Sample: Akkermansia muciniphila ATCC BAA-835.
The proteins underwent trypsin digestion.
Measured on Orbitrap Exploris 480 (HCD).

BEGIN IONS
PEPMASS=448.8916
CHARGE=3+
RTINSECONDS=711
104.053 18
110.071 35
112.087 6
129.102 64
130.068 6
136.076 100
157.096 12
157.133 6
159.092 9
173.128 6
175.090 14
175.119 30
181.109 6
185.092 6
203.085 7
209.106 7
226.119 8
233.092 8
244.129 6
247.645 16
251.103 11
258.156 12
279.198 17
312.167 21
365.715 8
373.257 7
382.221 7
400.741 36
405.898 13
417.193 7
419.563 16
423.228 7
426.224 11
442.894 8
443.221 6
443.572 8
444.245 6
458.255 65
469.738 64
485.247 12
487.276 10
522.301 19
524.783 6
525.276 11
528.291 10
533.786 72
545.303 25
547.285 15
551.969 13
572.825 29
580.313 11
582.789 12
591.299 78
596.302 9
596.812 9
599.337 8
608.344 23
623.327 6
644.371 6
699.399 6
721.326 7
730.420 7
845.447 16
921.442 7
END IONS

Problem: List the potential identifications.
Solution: YDKSLDEYRR (secure)

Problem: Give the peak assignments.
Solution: y1 (175.12); y3 2+ (247.65); y4 (623.33); y4 2+ (312.17); y6 2+ (426.22); y7 2+ (469.74); y8 2+ (533.79); y9 2+ (591.30); y5-NH3 (721.33); y7-NH3 (921.44); y8-H2O 2+ (524.78); y8-NH3 2+ (525.28); y9-NH3 2+ (582.79); a2 (251.10); int(DK) (244.13); int(DKSL) (444.25); Imm-R-NH3 (112.09); Imm-Y (136.08)

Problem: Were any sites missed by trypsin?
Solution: The enzyme failed to cut after K3 and R9, giving a count of 2.

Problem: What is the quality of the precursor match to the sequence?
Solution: Error +4.4 ppm vs. calculated m/z 448.8896.

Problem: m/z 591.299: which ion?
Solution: At m/z 591.299 the ion is y9 2+, which denotes the last 9 residues (DKSLDEYRR), charge 2+.

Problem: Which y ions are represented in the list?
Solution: y1, y3, y4, y6, y7, y8 and y9.